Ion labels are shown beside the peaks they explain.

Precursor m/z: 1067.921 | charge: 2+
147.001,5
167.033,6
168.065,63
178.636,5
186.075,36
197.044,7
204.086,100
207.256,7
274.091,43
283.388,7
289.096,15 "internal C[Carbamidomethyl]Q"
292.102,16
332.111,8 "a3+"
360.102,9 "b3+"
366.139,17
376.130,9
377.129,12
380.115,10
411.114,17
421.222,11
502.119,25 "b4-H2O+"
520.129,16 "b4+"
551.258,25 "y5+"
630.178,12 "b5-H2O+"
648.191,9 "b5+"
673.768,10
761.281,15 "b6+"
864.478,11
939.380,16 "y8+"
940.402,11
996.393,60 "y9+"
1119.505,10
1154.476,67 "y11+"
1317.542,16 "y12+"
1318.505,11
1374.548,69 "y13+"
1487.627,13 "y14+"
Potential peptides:
- [Formyl]-EDSC[Carbamidomethyl]QLGYSAGPC[Carbamidomethyl]MGMTSR - 70%
- EDS[Formyl]C[Carbamidomethyl]QLGYSAGPC[Carbamidomethyl]MGMTSR - 15%
The site of the modification is ambiguous.
Source protein: Protein AMBP (AMBP, P02760) | Protein positions: 228-246 | Taxon: Homo sapiens | Neutral mass: 2133.827 Da

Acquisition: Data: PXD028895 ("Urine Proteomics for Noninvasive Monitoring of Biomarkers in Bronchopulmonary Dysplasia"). Biological source: Homo sapiens. Experimental condition: material: urine; time: within 72 hours of birth; extract: MStern Blotting tryptic digest. The digest was prepared with trypsin. Instrument and fragmentation method: Q Exactive, HCD.